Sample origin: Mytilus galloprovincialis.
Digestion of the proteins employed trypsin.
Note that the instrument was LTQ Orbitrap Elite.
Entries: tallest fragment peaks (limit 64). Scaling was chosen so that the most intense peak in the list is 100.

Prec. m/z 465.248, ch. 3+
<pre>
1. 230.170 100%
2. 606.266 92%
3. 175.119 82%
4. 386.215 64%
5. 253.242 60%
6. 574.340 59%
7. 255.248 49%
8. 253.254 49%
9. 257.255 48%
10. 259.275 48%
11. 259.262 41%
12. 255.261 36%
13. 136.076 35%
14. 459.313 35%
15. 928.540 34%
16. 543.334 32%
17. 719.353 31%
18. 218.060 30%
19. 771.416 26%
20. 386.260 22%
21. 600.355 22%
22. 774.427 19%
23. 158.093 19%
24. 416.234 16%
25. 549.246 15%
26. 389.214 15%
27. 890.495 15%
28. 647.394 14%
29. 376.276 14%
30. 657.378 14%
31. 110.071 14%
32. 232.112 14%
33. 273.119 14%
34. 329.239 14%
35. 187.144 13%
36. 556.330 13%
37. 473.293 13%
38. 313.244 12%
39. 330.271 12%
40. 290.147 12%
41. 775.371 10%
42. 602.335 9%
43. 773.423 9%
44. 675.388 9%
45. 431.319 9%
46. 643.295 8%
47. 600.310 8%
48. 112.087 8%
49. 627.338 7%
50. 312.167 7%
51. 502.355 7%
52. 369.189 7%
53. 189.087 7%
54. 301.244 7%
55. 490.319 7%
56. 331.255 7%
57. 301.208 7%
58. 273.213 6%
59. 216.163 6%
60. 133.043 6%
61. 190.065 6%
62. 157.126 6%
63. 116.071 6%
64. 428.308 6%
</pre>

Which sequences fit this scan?
TK(+229.16)DTLGC(+57.02)VDR (99%)

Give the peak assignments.
112.087 = imm(R-NH3), 133.043 = imm(C(cam)), 158.093 = y1-NH3, 175.119 = y1, 230.170 = cleaved tag, 273.119 = y2-NH3, 290.147 = y2, 389.214 = y3, 431.319 = a2, 459.313 = b2, 549.246 = y4, 556.330 = b3-H2O, 574.340 = b3, 606.266 = y5, 647.394 = a4, 657.378 = b4-H2O, 675.388 = b4, 719.353 = y6

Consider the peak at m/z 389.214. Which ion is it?
The signal at m/z 389.214 is annotated y3: the last 3 residues (VDR), charge 1+.

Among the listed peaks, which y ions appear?
y1, y2, y3, y4, y5 and y6.